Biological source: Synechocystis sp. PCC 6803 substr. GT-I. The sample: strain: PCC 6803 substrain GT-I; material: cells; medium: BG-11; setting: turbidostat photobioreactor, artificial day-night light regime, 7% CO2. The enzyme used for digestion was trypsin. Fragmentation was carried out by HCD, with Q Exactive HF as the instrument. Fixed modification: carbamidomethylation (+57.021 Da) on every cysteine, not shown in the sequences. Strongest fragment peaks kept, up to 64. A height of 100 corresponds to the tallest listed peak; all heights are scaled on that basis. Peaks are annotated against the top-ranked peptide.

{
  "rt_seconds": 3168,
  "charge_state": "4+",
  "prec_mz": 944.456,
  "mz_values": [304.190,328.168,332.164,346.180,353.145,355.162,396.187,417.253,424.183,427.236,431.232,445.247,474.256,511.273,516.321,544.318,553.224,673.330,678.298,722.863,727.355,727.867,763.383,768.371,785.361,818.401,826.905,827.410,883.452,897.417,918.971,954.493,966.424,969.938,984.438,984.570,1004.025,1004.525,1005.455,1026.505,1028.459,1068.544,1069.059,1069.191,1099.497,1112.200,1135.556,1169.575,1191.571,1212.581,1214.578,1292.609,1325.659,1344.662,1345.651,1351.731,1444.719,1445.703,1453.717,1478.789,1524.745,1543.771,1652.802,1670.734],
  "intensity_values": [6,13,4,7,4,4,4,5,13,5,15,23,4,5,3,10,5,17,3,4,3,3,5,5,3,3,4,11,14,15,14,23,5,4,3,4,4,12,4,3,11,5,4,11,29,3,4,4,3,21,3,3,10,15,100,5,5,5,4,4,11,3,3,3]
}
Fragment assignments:
| m/z | ion |
|---|---|
| 511.273 | y4+ |
| 768.371 | y6+ |
| 897.417 | y7+ |
| 1028.459 | y8+ |
| 1099.497 | y9+ |
| 1212.581 | y10+ |
| 1325.659 | y11+ |
| 1453.717 | y12+ |
| 727.355 | y12++ |
| 1524.745 | y13+ |
| 1652.802 | y14+ |
| 826.905 | y14++ |
| 883.452 | y15++ |
| 918.971 | y16++ |
| 954.493 | y17++ |
| 1004.025 | y18++ |
| 1068.544 | y19++ |
| 1169.575 | y21++ |
| 1135.556 | y30+++ |
| 984.438 | b9+ |
| 969.938 | b18++ |
| 1005.455 | b19++ |
| 818.401 | y14-NH3++ |
| 353.145 | b4-H2O+ |
| 424.183 | b5-H2O+ |
| 553.224 | b6-H2O+ |
| 966.424 | b9-H2O+ |
| 355.162 | int(GPAE) |
Leading candidate: ESGPAEEQRPLDQSDEVAALQAQLLAMEQEHQAR
Probability: 99%
Mods: none | Calculated mass: 3773.7915 Da | Intensity explained: 41% | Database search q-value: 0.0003 | Measured neutral mass: 3773.795 Da